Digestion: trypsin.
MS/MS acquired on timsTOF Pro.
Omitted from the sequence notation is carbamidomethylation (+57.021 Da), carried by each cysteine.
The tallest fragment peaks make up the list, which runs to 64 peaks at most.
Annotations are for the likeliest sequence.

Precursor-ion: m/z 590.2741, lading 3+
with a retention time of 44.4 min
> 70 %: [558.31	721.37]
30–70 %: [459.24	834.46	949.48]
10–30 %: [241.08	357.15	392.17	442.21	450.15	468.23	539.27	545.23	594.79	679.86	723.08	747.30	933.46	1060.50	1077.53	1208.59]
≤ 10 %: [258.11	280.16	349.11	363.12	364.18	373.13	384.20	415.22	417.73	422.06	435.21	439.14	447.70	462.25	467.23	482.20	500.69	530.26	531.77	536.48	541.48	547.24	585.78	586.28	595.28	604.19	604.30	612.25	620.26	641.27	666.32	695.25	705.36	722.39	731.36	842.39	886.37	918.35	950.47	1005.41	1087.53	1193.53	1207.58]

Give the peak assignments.
349.11	b3
373.13	internal EQD
392.17	internal DLY
417.73	y6(2+)
442.21	y3-NH3
459.24	y3
539.27	y8(2+)
545.23	b5-H2O
558.31	y4
594.79	y9-H2O(2+)
595.28	y9-NH3(2+)
721.37	y5
834.46	y6
949.48	y7
1060.50	y8-NH3
1077.53	y8

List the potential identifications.
#1 STCTLEQDLYVFHR | 99%

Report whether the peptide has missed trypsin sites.
The peptide contains none.

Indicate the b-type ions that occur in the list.
b3.